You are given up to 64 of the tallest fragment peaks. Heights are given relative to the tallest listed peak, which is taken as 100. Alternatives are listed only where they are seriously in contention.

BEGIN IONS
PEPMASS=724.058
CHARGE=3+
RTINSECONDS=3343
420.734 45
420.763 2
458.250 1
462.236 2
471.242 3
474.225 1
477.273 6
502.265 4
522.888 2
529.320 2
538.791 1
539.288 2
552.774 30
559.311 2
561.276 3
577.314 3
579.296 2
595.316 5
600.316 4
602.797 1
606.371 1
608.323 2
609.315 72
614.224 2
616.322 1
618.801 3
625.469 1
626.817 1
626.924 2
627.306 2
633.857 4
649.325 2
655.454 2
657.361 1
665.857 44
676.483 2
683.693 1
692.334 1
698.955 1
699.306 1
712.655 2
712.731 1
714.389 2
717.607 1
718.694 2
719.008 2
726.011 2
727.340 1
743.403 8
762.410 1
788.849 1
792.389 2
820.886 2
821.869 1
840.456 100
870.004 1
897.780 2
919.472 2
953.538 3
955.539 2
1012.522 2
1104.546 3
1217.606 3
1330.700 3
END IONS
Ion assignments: 420.734 -> y7(2+) | 462.236 -> b9-H2O(2+) | 471.242 -> b9(2+) | 477.273 -> y8(2+) | 552.774 -> b10(2+) | 561.276 -> b5 | 600.316 -> b11-H2O(2+) | 609.315 -> b11(2+) | 657.361 -> int(PPSVYL) | 665.857 -> b12(2+) | 714.389 -> b13(2+) | 743.403 -> y6 | 840.456 -> y7 | 953.538 -> y8 | 1104.546 -> b10 | 1217.606 -> b11 | 1330.700 -> b12
Likeliest peptide: DVAM[Oxidation]KPPSVYLLPPTREQL - 85%
Modifications: oxidation on M4
Molecular formula: C98H160N24O29S
Monoisotopic mass: 2169.1504 Da
Share of listed intensity explained: 79%
Bond coverage: 6 of 18
Neutral mass: 2169.152 Da
Stretches of unproven order: D1-K5, P6-V9, P14-L19

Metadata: Sample origin: Bos taurus. Digest: trypsin. These spectra were measured on timsTOF Pro.